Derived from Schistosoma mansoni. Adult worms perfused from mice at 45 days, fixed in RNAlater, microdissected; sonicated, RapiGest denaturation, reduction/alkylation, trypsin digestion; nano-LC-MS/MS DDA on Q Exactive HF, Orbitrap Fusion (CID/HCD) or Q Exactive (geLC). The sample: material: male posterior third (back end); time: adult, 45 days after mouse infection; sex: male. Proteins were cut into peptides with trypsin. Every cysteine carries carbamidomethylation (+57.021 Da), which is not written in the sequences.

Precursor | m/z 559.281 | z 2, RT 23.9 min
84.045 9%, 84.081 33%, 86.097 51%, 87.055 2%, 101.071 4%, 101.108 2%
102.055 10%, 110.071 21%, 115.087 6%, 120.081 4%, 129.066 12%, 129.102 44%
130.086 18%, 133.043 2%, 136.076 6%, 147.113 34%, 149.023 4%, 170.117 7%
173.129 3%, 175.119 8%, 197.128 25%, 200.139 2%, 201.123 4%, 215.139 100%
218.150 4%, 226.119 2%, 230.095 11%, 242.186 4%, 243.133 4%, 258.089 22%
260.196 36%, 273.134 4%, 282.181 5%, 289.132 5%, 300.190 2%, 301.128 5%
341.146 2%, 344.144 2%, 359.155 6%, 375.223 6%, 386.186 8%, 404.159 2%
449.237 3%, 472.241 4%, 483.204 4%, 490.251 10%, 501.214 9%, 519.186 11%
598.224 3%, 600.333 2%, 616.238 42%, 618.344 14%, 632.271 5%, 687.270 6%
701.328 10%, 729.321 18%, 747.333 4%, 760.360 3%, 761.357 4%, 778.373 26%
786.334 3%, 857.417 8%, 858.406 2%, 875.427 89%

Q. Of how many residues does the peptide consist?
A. The peptide has 9 residues.

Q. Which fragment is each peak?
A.
| m/z | ion |
|---|---|
| 147.113 | y1 +K |
| 260.196 | y2 +L |
| 375.223 | y3 +D |
| 490.251 | y4 +D |
| 618.344 | y5 +K |
| 778.373 | y6 +C |
| 875.427 | y7 +P |
| 243.133 | b2 +EI |
| 129.102 | y1-H2O |
| 130.086 | y1-NH3 |
| 242.186 | y2-H2O |
| 472.241 | y4-H2O |
| 600.333 | y5-H2O |
| 760.360 | y6-H2O |
| 857.417 | y7-H2O |
| 858.406 | y7-NH3 |
| 102.055 | a1 |
| 215.139 | a2 |
| 230.095 | int. PC-CO |
| 258.089 | int. PC |
| 289.132 | int. CK |
| 344.144 | int. DDL |
| 359.155 | int. KDD |
| 386.186 | int. PCK |
| 404.159 | int. CKD |
| 501.214 | int. PCKD |
| 519.186 | int. CKDD |
| 616.238 | int. PCKDD |
| 729.321 | int. PCKDDL |
| 84.045 | immonium E-H2O |
| 84.081 | immonium K-NH3 |
| 86.097 | immonium L/I |
| 101.108 | immonium K |
| 133.043 | immonium C(cam) |

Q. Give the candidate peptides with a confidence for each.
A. EIPCKDDLK
Confidence: 0.99